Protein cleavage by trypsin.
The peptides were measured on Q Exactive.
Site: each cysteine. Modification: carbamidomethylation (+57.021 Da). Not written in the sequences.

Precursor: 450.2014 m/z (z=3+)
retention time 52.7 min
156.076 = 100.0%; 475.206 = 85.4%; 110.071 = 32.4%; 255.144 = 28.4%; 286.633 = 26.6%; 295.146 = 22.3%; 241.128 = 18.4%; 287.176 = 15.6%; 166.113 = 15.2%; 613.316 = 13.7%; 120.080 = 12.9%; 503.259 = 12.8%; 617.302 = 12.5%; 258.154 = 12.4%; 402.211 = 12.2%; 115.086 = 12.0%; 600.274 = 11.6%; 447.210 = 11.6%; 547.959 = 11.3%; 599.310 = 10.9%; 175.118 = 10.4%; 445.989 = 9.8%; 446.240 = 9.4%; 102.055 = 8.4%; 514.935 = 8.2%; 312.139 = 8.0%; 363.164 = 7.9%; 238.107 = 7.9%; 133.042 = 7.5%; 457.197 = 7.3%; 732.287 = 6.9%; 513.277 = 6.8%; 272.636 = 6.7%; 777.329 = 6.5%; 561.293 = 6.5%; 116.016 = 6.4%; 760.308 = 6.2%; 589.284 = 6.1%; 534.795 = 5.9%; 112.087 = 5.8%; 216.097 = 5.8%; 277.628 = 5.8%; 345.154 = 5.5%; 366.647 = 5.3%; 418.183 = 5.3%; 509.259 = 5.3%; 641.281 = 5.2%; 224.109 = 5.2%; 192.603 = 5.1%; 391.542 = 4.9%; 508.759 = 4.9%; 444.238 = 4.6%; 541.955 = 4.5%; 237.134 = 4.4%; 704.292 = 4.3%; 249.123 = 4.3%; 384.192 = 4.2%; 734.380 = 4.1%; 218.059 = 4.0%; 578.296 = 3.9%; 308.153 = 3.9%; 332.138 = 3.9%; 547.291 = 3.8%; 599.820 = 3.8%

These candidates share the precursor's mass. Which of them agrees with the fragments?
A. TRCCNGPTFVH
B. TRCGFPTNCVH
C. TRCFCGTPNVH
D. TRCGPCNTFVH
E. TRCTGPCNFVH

D

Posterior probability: 99%
Fragment annotation: [(156.076, "y1"), (475.206, "b4"), (110.071, "imm. H"), (255.144, "y2"), (286.633, "b5^2+"), (241.128, "b2-NH3"), (120.080, "imm. F"), (503.259, "y4"), (617.302, "y5"), (258.154, "b2"), (402.211, "y3"), (600.274, "y5-NH3"), (447.210, "a4"), (363.164, "int(NTF)"), (238.107, "b4^2+"), (133.042, "imm. C(cam)"), (457.197, "b4-H2O"), (732.287, "b6"), (777.329, "y6"), (760.308, "y6-NH3"), (112.087, "imm. R-NH3"), (216.097, "int(NT)"), (277.628, "b5-H2O^2+"), (345.154, "int(NTF-H2O)"), (366.647, "b6^2+"), (418.183, "b3"), (237.134, "y2-H2O"), (704.292, "a6"), (249.123, "int(TF)"), (218.059, "int(CG)")]